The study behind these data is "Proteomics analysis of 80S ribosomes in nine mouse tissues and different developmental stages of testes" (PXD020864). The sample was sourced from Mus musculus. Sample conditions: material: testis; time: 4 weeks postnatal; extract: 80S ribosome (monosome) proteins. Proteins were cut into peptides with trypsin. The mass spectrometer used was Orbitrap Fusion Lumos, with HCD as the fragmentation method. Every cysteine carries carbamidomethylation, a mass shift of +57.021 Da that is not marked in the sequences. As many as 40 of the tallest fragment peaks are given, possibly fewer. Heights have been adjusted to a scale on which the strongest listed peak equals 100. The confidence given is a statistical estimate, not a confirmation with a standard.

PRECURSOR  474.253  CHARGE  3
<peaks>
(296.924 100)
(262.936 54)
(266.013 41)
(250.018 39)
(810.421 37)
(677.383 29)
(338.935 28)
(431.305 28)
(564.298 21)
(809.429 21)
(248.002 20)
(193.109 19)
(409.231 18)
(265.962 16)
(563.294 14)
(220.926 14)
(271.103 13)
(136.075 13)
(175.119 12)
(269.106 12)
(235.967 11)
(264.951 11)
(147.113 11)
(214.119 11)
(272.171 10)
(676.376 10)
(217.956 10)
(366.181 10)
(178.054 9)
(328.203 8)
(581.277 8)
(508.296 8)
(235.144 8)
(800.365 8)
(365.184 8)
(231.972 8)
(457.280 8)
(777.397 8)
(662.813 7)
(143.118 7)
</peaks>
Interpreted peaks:
175.12	y1 +R
272.17	y2 +P
409.23	y3 +H
508.30	y4 +V
800.37	b7
581.28	b5-H2O
Best match: LNSHFSNLVHPR (prob. 0.90)
Explained intensity: 9%; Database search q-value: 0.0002; Source protein: ATP-dependent RNA helicase DDX25 (Ddx25, Q9QY15); Organism: Mus musculus